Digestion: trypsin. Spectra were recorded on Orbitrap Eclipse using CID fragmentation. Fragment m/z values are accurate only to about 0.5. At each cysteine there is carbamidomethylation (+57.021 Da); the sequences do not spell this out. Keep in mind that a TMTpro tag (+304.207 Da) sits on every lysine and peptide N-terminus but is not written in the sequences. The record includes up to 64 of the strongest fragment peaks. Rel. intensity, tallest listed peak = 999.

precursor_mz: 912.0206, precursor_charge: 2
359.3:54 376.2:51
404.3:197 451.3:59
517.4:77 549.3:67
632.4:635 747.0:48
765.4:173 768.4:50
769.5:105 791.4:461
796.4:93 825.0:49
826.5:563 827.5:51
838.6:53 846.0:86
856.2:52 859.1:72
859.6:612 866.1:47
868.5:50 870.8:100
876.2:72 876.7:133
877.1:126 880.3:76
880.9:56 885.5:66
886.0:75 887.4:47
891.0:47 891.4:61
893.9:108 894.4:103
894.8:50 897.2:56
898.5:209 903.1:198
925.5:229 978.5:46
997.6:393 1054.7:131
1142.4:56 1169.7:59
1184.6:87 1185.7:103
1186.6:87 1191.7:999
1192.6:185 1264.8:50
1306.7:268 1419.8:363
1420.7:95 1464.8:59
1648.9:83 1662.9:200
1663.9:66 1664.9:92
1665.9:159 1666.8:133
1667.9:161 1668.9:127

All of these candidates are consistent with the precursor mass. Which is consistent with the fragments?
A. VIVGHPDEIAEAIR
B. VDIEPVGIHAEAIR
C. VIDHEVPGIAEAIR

VIDHEVPGIAEAIR, option C.

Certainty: 99%
Annotation: y3 = 359.3 | a1 = 376.2 | b1 = 404.3 | b2 = 517.4 | b3 = 632.4 | b12 2+ = 768.4 | b4 = 769.5 | b13 2+ = 825.0 | y8 = 826.5 | y8 isotope = 827.5 | b5 = 898.5 | parent-H2O 2+ = 903.1 | y9 = 925.5 | b6 = 997.6 | y10 = 1054.7 | y11 = 1191.7 | y11 isotope = 1192.6 | b9 = 1264.8 | y12 = 1306.7 | y13 = 1419.8 | y13 isotope = 1420.7 | b11 = 1464.8 | b13 = 1648.9